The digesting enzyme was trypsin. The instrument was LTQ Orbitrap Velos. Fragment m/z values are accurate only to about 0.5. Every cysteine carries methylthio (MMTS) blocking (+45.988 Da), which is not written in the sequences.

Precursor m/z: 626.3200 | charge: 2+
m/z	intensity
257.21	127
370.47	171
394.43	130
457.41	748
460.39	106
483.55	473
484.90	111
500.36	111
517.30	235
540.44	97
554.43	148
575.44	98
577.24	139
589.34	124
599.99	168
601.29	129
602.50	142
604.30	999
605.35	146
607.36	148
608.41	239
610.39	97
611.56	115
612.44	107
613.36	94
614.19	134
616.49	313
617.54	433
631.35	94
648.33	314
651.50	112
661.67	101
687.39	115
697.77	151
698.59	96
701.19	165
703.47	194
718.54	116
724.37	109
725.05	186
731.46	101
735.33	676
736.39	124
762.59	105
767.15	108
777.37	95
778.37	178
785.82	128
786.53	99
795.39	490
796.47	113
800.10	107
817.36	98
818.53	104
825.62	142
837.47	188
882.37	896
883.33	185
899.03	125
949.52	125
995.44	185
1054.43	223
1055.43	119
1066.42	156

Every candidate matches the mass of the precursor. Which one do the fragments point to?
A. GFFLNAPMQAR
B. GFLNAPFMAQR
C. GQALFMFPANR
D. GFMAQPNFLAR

C (GQALFMFPANR).

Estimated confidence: 0.99
Identified fragments: 457.41 y4, 604.30 y5, 735.33 y6, 882.37 y7, 995.44 y8, 1066.42 y9, 257.21 b3, 517.30 b5, 648.33 b6, 795.39 b7, 777.37 b7-H2O, 778.37 b7-NH3, 617.54 precursor-H2O 2+, 605.35 y5 iso1, 736.39 y6 iso1, 796.47 b7 iso1, 883.33 y7 iso1